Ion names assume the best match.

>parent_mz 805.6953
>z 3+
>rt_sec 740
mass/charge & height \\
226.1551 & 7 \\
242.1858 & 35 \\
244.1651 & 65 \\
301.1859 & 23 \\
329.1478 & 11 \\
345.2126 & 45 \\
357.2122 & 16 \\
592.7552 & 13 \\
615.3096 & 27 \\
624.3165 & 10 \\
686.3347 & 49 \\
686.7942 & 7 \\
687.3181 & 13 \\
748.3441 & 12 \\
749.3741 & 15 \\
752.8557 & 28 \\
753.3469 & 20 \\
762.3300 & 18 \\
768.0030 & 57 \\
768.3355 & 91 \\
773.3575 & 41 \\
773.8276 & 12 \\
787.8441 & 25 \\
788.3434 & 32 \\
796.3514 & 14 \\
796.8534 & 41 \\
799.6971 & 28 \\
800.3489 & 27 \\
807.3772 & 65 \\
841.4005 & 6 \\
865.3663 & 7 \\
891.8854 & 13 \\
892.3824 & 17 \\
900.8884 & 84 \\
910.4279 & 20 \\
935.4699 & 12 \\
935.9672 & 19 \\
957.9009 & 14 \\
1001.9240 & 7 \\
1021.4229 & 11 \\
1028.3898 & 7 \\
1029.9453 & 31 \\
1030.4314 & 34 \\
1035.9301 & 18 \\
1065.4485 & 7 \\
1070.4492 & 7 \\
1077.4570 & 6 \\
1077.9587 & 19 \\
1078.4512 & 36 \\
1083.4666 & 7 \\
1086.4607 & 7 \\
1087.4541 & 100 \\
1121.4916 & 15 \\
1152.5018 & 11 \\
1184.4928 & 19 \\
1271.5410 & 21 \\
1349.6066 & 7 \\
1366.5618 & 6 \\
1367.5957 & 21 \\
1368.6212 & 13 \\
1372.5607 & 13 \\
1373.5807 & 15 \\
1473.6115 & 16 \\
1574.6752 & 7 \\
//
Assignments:
y2 +PK 244.1651
y3 +T 345.2126
y6 +PED 686.3347
y7 +S 773.3575
y8 +H 910.4279
y9 +C(+57.02) 1070.4492
y11 +GG 1184.4928
y11²⁺ 592.7552
y12 +S 1271.5410
y13 +T 1372.5607
y13²⁺ 686.7942
y14 +T 1473.6115
y15 +T 1574.6752
y15²⁺ 787.8441
y17²⁺ +PE 900.8884
y18²⁺ +N 957.9009
y20²⁺ +GS 1029.9453
y21²⁺ +N(+0.98) 1087.4541
y22³⁺ +K 768.0030
b2 +IK 242.1858
b3 +N(+0.98) 357.2122
b6 +GSN 615.3096
b8 +PE 841.4005
b17²⁺ 865.3663
b20²⁺ +PED 1035.9301
b21²⁺ +T 1086.4607
y2-H2O 226.1551
y17-H2O²⁺ 891.8854
y17-NH3²⁺ 892.3824
y20-NH3²⁺ 1021.4229
y21-H2O²⁺ 1078.4512
b21-H2O²⁺ 1077.4570
b21-NH3²⁺ 1077.9587
precursor-H2O³⁺ 799.6971
y22³⁺ isotope 768.3355
y15²⁺ isotope 788.3434
Leading candidate: IKN(+0.98)GSNPETTTSGGC(+57.02)HSPEDTPK
Probability: 0.95
Modifications: deamidation on N3 and carbamidomethylation on C15
Molecular formula: C97H155N29O41S
Error: -0.6 ppm
Explained intensity: 67%
Bonds covered: 16 of 22
From protein: Golgin subfamily A member 2 (GOLGA2, Q08379)
Residues: 50-72
Species: Homo sapiens
Order not fixed by the main ion series: G4-S5, P7-E8, P18-D20, P22-K23

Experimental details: The sample was prepared from Homo sapiens. Conditions of this sample: run type: fraction series; strain: MHCC97H; material: cells; health: hepatocellular carcinoma; method: Q Exactive, data-dependent LC-MS/MS; fraction: fraction 16. MS/MS fragmentation: HCD.